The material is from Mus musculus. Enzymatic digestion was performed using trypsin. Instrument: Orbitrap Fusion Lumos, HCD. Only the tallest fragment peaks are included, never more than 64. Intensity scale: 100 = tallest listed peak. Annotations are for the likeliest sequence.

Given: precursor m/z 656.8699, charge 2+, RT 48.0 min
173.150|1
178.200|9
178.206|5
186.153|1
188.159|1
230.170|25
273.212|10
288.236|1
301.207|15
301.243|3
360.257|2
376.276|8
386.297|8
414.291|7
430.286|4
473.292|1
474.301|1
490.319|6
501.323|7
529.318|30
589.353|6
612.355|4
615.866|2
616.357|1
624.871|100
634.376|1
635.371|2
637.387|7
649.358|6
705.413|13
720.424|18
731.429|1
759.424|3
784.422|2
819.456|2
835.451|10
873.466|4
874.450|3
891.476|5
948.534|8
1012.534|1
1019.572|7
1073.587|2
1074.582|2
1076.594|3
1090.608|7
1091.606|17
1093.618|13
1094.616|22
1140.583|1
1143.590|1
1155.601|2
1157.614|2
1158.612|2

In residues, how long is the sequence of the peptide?
7 amino acid residues.

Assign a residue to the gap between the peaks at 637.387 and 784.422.
The match is methionine (M) with oxidation: gap 147.035, residue mass 147.035.

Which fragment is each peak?
230.170 is intact tag, 273.212 is a_1, 301.207 is b_1, 376.276 is y_1, 386.297 is a_2, 414.291 is b_2, 473.292 is y_2-17, 490.319 is y_2, 501.323 is a_3, 529.318 is b_3, 612.355 is b_4-64, 624.871 is p-64^2, 637.387 is y_3, 720.424 is y_4-64, 759.424 is b_5-64, 784.422 is y_4, 835.451 is y_5-64, 873.466 is b_6-64, 948.534 is y_6-64, 1012.534 is y_6

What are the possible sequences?
(tmt)-AIDM(ox)FNK(tmt) [firm]